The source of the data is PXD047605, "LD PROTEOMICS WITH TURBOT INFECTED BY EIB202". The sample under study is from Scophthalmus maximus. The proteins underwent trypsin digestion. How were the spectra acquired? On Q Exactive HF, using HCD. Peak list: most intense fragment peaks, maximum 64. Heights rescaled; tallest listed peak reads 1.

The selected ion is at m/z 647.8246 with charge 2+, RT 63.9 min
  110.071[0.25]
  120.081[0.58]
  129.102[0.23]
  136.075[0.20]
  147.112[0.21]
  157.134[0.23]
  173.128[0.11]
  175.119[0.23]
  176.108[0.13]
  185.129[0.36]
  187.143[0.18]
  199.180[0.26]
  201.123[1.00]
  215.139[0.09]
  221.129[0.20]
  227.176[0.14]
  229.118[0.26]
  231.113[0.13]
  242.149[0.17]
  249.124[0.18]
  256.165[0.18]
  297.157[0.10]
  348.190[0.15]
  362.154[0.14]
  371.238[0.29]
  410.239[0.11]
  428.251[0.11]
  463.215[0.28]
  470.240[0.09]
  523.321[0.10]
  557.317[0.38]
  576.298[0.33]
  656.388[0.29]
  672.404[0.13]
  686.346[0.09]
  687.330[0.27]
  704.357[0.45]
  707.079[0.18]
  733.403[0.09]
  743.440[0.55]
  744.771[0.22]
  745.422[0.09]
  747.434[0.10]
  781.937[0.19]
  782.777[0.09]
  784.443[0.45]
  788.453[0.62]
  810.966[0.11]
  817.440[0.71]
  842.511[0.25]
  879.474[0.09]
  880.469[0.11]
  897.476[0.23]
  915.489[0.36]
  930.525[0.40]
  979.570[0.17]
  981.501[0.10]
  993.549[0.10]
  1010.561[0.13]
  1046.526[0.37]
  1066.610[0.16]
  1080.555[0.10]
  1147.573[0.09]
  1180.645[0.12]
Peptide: FTMMQVWPVR 0.99
Modified residues: none | Bond coverage: 8 of 9 | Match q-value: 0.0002 | Precursor neutral mass: 1293.635 Da | Order not fixed by the main ion series: P8-V9
Labelled peaks: y1 175.119, y3 371.238, y4 557.317, y5 656.388, y6 784.443, y7 915.489, y8 1046.526, y9 1147.573, b2 249.124, b2-H2O 231.113, b3-H2O 362.154, a2 221.129, imm. F 120.081
Apparently also in the isolation window: IAAATIGNANILLQIDNSK (3+, m/z 647.36): y1 147.112, b2 185.129, b3 256.165, b5 428.251, y4 463.215, y5 576.298, y6 704.357, y7 817.440, b10 897.476, y8 930.525, b11 1010.561